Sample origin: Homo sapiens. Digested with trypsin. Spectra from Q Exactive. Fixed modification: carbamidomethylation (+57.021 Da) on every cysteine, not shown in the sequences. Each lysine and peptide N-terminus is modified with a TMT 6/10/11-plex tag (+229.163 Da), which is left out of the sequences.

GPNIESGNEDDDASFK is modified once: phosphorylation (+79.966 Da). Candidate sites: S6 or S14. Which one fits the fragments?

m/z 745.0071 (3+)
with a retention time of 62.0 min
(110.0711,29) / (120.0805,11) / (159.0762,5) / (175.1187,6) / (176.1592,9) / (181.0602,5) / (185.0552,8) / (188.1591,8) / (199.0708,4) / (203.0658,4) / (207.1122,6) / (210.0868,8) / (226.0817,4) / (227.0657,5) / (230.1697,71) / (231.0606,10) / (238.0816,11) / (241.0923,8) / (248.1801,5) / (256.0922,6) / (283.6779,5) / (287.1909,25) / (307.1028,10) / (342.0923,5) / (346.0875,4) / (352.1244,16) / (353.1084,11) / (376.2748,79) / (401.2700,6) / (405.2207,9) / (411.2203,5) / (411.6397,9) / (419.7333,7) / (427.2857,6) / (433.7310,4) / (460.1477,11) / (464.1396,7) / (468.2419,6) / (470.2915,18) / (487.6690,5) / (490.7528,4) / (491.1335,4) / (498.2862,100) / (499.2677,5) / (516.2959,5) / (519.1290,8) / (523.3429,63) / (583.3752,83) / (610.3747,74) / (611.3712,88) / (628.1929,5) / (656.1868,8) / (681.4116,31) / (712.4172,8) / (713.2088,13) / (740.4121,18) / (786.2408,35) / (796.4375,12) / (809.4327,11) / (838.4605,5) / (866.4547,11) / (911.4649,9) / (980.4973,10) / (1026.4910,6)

Checked against y3 at 610.3747, y4 at 681.4116 and y5 at 796.4375: S6 fits, no fit for S14. The modification is assigned to S6: GPNIES[+79.9663]GNEDDDASFK.

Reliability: high
Matched peaks: y1 376.27, y2 523.34, y3 610.37, y4 681.41, y5 796.44, y6 911.46, y7 1026.49, b1 287.19, b3 498.29, b4 611.37, b5 740.41, b6-H3PO4 809.43, b7-H3PO4 866.45, b8-H3PO4 980.50, a3 470.29, a4 583.38, a5 712.42, int(AS) 159.08, int(DD-CO) 203.07, int(DD) 231.06, int(DDD) 346.09, immonium F 120.08, cleaved tag 230.17